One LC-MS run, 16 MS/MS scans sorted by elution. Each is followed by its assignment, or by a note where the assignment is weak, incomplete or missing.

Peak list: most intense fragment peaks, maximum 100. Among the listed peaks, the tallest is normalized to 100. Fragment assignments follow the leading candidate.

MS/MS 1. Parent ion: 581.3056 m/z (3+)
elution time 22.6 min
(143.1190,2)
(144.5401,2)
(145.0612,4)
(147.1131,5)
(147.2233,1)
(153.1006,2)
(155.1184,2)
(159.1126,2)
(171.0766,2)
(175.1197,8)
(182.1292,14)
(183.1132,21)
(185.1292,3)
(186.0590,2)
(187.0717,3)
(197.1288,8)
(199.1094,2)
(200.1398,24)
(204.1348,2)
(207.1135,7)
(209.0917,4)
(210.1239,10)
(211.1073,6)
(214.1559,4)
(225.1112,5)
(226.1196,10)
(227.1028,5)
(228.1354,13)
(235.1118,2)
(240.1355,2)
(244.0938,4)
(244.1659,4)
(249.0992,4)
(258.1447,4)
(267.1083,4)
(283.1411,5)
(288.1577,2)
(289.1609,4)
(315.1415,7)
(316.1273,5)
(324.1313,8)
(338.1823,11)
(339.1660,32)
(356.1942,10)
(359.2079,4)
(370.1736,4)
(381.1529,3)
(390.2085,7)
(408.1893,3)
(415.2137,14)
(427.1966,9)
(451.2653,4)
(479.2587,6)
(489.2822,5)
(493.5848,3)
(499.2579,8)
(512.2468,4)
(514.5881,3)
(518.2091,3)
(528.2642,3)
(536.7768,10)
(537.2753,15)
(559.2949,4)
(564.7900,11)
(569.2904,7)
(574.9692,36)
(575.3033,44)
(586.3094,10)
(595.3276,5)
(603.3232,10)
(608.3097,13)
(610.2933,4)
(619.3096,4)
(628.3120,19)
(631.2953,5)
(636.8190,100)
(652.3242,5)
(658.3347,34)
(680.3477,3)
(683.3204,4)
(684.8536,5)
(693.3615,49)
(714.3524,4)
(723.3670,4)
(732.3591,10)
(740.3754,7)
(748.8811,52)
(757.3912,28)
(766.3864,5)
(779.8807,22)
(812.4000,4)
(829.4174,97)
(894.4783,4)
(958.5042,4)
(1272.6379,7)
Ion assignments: no ion series assigned
Potential peptides: no reliable match
Observed mass: 1740.895 Da

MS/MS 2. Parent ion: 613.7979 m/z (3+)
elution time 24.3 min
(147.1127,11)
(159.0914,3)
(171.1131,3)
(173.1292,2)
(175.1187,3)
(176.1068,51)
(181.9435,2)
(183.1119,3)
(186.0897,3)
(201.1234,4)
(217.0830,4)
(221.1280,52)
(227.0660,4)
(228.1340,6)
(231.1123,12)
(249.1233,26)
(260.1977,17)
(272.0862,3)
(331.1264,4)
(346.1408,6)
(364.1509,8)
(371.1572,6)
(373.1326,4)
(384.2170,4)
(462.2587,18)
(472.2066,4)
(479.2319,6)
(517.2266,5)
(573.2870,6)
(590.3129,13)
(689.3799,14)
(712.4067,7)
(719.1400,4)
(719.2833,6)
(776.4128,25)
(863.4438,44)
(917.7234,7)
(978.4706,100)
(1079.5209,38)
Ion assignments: no ion series assigned
Potential peptides: no reliable match
Observed mass: 1838.372 Da
Several fragments fit a peptide of similar m/z: FTDSSVQSDIK (2+, m/z 613.80): y1 = 147.1127; b2 = 249.1233; y2 = 260.1977; b3 = 364.1509; y4 = 462.2587; y5 = 590.3129; y6 = 689.3799; y7 = 776.4128; y8 = 863.4438; y9 = 978.4706; y10 = 1079.5209

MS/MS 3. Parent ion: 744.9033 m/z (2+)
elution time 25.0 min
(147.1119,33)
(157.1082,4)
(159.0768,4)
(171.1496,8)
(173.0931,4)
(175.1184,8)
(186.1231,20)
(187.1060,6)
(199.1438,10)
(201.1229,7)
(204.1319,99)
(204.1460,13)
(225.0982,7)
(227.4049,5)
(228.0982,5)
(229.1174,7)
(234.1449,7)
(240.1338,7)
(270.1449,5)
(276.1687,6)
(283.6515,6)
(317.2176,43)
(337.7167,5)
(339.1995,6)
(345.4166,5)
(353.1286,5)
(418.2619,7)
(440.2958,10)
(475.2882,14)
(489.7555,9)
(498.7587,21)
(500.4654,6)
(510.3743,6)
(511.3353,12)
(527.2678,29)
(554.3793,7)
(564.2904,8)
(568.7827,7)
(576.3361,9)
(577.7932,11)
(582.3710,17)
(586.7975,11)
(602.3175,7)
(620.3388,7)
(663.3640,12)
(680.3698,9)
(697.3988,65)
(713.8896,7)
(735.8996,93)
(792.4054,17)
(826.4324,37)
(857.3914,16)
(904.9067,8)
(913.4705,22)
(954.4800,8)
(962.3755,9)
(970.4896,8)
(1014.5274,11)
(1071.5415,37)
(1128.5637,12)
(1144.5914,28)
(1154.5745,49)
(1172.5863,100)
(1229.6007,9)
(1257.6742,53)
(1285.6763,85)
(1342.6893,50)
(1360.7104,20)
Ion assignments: no ion series assigned
Potential peptides: not identified
Observed mass: 1487.792 Da

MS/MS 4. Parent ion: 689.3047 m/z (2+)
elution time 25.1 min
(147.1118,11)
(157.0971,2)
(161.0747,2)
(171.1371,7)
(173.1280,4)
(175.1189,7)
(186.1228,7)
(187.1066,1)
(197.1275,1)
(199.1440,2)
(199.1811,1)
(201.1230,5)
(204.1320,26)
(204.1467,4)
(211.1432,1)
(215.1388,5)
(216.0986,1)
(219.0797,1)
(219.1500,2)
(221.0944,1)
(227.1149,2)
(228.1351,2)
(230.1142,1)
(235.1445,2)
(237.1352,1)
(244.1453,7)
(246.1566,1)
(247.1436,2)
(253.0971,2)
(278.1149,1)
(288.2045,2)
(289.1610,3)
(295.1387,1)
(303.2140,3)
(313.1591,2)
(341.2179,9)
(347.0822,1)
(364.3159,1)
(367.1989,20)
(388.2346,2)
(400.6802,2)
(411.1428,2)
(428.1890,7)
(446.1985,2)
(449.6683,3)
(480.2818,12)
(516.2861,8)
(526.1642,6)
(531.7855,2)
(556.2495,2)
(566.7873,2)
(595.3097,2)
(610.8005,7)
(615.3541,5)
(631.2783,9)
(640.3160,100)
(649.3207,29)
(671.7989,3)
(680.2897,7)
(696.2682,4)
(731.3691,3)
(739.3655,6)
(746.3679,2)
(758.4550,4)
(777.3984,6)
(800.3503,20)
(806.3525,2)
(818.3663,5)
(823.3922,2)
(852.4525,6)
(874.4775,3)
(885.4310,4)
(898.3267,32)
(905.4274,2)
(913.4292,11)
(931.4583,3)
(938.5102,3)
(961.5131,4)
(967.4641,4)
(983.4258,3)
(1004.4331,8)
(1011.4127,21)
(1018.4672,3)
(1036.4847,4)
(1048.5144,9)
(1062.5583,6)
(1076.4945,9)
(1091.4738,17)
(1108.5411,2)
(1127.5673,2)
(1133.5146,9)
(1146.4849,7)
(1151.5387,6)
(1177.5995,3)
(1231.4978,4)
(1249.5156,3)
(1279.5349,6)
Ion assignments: no ion series assigned
Potential peptides: no reliable match
Observed mass: 1376.595 Da

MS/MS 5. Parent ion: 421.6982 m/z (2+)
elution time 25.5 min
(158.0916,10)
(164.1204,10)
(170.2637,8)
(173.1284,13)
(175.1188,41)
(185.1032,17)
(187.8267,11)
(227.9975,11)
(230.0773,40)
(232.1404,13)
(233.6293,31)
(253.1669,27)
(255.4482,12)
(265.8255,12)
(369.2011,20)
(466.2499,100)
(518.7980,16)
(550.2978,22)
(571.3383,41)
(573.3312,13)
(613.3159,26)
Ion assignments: no ion series assigned
Potential peptides: none found
Observed mass: 841.382 Da

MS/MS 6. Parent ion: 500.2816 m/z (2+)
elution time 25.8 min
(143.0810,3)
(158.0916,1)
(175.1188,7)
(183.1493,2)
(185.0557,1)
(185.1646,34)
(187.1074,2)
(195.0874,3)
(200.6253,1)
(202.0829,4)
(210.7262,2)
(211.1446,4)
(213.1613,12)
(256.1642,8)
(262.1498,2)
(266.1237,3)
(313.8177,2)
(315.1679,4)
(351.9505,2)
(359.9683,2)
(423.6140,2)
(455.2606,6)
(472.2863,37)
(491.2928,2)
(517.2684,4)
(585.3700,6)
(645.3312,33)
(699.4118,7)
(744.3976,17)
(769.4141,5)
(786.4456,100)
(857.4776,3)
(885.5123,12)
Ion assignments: y1 +R = 175.1188; y6 = 645.3312; y7 +V = 744.3976; b3 +VGV = 256.1642; y1-NH3 = 158.0916
Potential peptides: {"VGVVVEGGQR": "uncertain"}
Observed mass: 998.549 Da

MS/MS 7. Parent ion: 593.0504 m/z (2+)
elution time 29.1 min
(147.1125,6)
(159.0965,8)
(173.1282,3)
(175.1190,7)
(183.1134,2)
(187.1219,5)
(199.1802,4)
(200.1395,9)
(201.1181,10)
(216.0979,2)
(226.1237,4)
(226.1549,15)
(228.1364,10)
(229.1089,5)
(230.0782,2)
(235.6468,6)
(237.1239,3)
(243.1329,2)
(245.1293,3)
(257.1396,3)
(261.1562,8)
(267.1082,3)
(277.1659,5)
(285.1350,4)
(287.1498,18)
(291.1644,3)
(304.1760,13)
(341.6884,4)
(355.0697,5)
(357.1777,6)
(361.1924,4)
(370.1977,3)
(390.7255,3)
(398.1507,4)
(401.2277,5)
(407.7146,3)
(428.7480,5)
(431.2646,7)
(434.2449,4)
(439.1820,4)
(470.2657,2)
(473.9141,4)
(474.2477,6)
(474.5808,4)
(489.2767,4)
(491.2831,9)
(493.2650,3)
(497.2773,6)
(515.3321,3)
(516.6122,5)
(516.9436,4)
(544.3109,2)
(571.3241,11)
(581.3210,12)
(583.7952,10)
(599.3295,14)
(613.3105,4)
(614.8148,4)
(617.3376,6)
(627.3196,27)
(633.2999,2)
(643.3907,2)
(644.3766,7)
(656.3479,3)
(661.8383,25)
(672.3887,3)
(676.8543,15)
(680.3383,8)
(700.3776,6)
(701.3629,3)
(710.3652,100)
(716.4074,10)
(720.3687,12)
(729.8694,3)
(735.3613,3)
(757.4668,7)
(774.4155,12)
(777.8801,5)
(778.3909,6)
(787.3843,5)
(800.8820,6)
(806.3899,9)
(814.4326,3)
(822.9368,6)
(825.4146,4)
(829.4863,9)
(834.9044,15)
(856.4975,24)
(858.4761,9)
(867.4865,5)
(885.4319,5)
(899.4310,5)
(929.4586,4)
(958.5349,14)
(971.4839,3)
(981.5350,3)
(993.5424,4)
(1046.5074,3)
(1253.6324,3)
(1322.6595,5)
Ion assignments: no ion series assigned
Potential peptides: unassigned
Observed mass: 1184.086 Da

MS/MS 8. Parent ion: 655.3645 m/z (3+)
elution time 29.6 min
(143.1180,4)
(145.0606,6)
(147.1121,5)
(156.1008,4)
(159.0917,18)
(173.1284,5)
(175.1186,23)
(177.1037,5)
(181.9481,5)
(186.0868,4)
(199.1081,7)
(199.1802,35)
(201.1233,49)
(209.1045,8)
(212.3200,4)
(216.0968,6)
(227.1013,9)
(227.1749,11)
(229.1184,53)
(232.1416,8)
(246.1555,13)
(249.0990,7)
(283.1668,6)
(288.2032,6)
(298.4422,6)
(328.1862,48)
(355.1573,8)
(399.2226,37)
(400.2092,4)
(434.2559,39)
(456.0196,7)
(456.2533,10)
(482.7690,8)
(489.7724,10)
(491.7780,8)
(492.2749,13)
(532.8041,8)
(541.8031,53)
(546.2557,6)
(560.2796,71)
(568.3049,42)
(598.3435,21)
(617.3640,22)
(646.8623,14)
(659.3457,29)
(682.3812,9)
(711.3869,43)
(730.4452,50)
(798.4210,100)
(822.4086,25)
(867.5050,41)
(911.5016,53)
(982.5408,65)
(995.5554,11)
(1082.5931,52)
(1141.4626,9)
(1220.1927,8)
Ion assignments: no ion series assigned
Potential peptides: no peptide assigned
Observed mass: 1963.072 Da

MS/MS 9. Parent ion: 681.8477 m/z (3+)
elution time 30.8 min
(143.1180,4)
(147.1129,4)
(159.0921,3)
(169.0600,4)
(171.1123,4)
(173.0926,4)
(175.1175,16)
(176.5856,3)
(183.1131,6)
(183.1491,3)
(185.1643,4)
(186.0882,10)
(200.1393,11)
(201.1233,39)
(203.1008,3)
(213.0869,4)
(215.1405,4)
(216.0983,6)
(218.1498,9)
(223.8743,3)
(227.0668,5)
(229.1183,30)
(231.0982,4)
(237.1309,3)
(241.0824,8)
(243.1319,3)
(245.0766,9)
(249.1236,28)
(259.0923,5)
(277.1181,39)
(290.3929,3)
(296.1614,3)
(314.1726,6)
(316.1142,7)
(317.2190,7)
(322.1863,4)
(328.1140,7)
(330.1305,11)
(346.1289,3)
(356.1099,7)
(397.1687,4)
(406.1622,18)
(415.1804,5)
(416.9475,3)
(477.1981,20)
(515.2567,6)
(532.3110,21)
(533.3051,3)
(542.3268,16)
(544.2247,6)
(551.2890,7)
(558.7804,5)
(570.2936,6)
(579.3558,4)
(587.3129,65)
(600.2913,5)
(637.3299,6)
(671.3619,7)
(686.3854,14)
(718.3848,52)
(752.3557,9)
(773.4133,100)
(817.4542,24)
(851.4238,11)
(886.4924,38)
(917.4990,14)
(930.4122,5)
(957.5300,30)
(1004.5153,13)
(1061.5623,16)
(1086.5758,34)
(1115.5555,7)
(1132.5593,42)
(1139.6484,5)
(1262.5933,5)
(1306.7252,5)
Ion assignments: no ion series assigned
Potential peptides: no peptide assigned
Observed mass: 2042.521 Da
Several fragments fit a peptide of similar m/z: FEEAISVPVSER (2+, m/z 681.85): y1 = 175.1175; b2 = 277.1181; b3 = 406.1622; b4 = 477.1981; y5 = 587.3129; y6 = 686.3854; y7 = 773.4133; y9 = 957.5300; y10 = 1086.5758

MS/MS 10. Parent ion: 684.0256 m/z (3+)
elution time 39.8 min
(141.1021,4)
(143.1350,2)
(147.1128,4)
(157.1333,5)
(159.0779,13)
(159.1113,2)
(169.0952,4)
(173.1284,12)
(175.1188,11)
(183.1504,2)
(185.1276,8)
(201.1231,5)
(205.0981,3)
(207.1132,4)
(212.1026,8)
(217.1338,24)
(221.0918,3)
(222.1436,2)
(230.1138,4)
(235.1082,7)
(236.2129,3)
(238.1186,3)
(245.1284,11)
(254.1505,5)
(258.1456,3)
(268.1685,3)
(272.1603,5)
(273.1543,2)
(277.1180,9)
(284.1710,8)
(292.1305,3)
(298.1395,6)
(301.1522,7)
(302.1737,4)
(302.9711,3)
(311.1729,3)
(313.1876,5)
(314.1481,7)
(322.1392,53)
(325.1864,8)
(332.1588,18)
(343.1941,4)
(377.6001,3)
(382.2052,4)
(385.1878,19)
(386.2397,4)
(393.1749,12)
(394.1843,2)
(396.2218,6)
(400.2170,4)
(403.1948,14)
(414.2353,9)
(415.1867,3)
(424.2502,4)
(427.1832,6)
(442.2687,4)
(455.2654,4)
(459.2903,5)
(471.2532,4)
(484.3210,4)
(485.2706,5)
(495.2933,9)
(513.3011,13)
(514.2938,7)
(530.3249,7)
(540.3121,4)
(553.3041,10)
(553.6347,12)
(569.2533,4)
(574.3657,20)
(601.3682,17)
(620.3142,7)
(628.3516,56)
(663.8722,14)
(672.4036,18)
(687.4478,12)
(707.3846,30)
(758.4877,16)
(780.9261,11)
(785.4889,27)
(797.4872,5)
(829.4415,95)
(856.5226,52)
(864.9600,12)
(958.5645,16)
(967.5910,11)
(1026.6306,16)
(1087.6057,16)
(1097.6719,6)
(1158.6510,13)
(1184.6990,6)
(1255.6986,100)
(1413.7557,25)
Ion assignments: no ion series assigned
Potential peptides: none found
Observed mass: 2049.055 Da

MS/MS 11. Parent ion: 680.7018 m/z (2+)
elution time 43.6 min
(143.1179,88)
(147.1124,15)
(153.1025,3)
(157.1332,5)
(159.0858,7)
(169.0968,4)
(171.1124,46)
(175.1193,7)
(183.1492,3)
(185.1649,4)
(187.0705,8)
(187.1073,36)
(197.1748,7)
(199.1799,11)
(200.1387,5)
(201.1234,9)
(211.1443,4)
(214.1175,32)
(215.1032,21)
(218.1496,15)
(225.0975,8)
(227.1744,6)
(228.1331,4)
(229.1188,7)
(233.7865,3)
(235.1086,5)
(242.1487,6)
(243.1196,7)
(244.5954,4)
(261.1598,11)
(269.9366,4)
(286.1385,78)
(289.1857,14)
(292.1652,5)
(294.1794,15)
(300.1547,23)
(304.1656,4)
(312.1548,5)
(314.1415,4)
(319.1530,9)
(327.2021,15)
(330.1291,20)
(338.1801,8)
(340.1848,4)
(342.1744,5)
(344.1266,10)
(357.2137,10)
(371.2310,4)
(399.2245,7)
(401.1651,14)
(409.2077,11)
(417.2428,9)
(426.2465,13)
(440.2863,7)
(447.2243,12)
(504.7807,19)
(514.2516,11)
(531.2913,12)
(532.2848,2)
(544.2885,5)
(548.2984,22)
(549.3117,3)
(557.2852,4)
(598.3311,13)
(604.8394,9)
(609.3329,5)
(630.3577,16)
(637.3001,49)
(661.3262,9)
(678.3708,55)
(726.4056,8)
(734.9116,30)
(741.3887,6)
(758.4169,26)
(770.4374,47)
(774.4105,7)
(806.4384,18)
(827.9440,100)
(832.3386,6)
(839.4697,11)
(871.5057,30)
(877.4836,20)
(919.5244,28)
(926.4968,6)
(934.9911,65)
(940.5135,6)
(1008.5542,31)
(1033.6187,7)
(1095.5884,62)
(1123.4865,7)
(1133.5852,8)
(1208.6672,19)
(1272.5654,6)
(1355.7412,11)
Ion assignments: no ion series assigned
Potential peptides: no confident match
Observed mass: 1359.389 Da
Several fragments fit a peptide of similar m/z: GLDVDALFISHIQVNQAAK (3+, m/z 680.37): y1 = 147.1124; b2 = 171.1124; y2 = 218.1496; b3 = 286.1385; y3 = 289.1857; y4 = 417.2428; y5 = 531.2913; y6 = 630.3577; y7 = 758.4169; y8 = 871.5057; y9 = 1008.5542; y10 = 1095.5884; y11 = 1208.6672; y12 = 1355.7412

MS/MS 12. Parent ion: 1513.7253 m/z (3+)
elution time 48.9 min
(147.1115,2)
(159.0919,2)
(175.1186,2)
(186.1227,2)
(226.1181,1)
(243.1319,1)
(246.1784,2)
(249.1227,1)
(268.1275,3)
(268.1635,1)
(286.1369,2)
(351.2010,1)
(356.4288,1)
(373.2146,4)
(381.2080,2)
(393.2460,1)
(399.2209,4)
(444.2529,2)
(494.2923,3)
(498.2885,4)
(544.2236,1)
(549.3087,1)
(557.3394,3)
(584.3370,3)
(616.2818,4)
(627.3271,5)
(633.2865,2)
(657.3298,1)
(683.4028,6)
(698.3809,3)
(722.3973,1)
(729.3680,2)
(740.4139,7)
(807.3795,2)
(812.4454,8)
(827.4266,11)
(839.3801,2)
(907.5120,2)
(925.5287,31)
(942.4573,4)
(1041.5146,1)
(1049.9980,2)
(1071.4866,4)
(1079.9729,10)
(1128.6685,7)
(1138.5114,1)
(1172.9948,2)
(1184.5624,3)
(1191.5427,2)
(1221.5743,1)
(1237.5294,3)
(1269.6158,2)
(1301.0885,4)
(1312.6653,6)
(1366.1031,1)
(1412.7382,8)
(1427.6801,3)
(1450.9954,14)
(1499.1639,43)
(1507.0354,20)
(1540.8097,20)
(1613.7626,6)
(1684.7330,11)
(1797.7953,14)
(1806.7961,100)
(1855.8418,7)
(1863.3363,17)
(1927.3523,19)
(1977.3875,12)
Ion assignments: no ion series assigned
Potential peptides: no peptide assigned
Observed mass: 4538.154 Da

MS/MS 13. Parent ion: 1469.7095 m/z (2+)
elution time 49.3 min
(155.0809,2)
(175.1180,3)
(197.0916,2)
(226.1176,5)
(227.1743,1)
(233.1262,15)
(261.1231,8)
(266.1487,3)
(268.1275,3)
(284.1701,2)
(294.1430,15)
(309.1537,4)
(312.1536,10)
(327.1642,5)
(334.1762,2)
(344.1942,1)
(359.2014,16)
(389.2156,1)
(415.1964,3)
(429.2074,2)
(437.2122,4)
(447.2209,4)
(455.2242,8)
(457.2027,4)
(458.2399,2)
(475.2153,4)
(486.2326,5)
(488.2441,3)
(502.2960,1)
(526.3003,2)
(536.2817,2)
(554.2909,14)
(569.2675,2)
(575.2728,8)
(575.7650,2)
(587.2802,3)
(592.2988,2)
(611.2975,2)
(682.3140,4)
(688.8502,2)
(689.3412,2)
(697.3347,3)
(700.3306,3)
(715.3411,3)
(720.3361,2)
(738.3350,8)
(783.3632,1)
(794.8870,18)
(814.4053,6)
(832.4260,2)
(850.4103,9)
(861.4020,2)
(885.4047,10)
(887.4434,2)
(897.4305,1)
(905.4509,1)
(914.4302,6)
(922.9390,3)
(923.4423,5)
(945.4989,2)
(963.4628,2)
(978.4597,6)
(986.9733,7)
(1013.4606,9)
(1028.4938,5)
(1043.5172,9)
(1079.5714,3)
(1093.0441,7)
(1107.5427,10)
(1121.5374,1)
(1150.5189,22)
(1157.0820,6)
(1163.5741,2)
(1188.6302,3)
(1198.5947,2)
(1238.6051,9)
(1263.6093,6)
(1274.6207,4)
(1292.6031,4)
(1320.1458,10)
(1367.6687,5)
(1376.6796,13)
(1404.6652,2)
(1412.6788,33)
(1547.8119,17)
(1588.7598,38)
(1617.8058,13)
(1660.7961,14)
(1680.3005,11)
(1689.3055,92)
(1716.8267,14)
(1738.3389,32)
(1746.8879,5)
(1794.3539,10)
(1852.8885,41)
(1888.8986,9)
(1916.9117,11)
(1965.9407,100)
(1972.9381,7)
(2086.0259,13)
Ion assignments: no ion series assigned
Potential peptides: not identified
Observed mass: 2937.404 Da

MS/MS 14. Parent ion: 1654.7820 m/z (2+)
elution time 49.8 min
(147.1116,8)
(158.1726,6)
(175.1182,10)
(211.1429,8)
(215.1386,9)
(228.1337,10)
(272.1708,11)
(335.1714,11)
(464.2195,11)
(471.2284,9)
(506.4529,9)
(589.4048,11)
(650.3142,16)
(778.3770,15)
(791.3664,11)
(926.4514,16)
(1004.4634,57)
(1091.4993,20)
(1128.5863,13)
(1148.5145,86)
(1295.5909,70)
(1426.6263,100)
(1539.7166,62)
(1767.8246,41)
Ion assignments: no ion series assigned
Potential peptides: no confident match
Observed mass: 3307.549 Da

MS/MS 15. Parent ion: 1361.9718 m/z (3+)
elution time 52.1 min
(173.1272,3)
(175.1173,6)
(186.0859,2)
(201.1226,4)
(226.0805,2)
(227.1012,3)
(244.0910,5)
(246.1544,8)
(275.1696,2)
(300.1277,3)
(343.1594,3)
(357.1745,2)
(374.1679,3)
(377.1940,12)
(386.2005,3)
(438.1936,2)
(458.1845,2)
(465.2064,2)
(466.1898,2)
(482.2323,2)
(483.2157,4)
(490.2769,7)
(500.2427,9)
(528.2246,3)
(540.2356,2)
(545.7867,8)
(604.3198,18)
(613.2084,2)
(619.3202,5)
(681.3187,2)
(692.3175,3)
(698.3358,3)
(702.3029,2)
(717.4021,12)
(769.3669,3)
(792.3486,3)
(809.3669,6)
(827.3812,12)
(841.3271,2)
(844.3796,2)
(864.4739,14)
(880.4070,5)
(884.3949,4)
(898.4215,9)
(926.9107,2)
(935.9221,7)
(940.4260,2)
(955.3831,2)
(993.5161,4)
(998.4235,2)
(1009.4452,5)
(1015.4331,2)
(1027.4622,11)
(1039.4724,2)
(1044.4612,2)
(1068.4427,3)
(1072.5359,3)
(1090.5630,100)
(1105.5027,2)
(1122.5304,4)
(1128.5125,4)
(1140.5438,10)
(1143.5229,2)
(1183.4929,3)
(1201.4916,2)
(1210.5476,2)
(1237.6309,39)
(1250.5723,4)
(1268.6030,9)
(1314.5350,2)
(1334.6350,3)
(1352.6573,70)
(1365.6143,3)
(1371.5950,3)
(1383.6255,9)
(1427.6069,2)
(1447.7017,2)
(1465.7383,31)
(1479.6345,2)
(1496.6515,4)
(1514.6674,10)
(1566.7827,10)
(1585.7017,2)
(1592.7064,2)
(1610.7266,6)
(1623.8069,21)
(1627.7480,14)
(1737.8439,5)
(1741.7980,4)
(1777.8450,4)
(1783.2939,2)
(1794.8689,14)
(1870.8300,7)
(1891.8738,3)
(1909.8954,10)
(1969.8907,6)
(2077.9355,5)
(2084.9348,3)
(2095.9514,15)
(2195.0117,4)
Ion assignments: no ion series assigned
Potential peptides: no reliable match
Observed mass: 4082.894 Da

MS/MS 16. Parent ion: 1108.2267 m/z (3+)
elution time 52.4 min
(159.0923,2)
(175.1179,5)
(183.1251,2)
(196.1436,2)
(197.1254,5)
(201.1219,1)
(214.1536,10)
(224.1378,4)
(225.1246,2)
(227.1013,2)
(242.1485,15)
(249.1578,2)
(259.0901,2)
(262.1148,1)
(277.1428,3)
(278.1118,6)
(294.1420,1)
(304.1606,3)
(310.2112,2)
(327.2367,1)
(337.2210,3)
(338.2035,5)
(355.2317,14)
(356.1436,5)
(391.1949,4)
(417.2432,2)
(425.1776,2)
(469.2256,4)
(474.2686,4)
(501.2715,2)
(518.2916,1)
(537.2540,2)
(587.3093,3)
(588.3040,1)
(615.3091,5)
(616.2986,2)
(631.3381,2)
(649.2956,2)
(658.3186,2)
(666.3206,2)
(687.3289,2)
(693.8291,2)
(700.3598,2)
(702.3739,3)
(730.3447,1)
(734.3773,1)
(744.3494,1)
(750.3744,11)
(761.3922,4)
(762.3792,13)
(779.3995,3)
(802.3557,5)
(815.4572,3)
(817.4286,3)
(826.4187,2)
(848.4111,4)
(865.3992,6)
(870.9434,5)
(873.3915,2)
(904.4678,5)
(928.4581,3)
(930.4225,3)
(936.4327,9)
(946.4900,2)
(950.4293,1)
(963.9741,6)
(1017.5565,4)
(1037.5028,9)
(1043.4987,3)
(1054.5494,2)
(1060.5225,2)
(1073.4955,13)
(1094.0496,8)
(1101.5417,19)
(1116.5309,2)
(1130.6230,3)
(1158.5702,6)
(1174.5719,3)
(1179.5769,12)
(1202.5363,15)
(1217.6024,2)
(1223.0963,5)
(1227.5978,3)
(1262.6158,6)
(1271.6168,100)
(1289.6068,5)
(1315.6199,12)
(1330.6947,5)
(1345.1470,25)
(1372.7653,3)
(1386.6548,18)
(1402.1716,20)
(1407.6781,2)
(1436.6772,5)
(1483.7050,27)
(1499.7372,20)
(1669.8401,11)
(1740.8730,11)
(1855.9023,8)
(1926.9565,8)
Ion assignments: no ion series assigned
Potential peptides: unknown
Observed mass: 3321.658 Da
Several fragments fit a peptide of similar m/z: QLIYNFPEELFADAGILAIEHADFEGIER (3+, m/z 1107.55): y1 = 175.1179; b2 = 242.1485; y2 = 304.1606; b3 = 355.2317; y3 = 417.2432; y4 = 474.2686; y6 = 750.3744; y7 = 865.3992; y9 = 1073.4955; y10 = 1202.5363; y11 = 1315.6199; y18 = 1926.9565

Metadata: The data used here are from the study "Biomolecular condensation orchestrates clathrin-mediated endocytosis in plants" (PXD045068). The sample analysed here came from Arabidopsis thaliana. Conditions of this sample: strain: PSB-D; material: cell suspension culture. Enzymatic digestion was performed using trypsin. For these measurements the instrument was Q Exactive.